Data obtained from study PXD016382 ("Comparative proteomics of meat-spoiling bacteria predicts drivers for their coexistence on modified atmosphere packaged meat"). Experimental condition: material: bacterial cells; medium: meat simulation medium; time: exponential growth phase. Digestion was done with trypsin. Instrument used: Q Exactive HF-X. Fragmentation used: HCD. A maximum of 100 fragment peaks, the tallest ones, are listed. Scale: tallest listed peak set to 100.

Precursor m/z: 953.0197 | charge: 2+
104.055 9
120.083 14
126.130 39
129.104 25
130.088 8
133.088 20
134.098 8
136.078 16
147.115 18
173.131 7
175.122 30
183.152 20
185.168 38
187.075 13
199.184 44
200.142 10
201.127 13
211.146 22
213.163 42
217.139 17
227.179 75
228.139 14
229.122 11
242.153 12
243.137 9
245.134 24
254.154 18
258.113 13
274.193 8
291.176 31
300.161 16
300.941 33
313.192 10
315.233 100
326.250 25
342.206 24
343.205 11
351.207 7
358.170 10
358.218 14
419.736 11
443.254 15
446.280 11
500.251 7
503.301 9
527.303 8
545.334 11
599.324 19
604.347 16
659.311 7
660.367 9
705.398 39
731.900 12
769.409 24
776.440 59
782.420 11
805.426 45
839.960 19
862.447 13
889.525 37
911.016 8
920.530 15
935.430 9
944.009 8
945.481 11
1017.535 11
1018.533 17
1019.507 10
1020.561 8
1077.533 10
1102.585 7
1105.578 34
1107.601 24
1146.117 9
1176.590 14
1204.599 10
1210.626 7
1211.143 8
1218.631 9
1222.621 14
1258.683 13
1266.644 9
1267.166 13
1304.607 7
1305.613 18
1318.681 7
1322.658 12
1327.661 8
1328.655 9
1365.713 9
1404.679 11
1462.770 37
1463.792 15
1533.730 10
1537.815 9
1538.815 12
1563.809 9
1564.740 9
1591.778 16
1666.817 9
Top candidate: VIETPFISGVAMN[Deamidated]GIEVK (98%)
Chemical formula: C86H141N19O27S; Calculated mass: 1903.9965 Da; Explained intensity: 21%; Protein: Flotillin-like protein FloA (yqfA, A0A1D2LVS8)
Ion assignments: 104.06 is immonium M, 120.08 is immonium F, 129.10 is y1-18, 130.09 is y1-17, 147.12 is y1, 185.17 is a2, 213.16 is b2, 342.21 is b3, 443.25 is b4, 545.33 is y5, 660.37 is y6, 731.90 is y14^2+, 782.42 is y15^2+, 862.45 is y8, 944.01 is precursor-18^2+, 1018.53 is y10, 1105.58 is y11, 1218.63 is y12, 1365.71 is y13, 1462.77 is y14, 1563.81 is y15